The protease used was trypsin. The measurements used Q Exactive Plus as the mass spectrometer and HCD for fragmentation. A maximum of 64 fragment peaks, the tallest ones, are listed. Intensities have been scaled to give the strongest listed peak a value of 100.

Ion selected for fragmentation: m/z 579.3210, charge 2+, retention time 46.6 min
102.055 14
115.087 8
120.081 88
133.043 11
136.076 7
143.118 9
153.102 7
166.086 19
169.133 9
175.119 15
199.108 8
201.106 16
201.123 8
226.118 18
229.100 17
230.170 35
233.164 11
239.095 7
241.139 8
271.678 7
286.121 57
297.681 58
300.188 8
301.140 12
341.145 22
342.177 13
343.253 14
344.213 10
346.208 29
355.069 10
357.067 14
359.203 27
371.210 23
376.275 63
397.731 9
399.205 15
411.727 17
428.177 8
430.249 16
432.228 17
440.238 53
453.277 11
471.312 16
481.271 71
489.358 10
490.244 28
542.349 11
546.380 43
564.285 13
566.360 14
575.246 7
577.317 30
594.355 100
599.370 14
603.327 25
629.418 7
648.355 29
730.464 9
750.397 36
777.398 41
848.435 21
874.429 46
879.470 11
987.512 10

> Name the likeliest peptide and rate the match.
#1 [+229.1629]-NHLPMGLF [99%]

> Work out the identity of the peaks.
120.081 (imm(F)), 166.086 (y1), 230.170 (cleaved tag), 286.121 (int PMG), 344.213 (b1), 346.208 (b4^2), 399.205 (int LPMG), 411.727 (b5^2), 440.238 (b6^2), 453.277 (a2), 481.271 (b2), 564.285 (y5), 566.360 (a3), 594.355 (b3), 879.470 (b6)

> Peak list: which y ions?
y1 and y5.

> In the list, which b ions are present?
b1, b2, b3, b4, b5 and b6.

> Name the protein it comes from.
DUF47 family protein (DQK91_16095, A0A6P1ZH52), residues 74 to 81.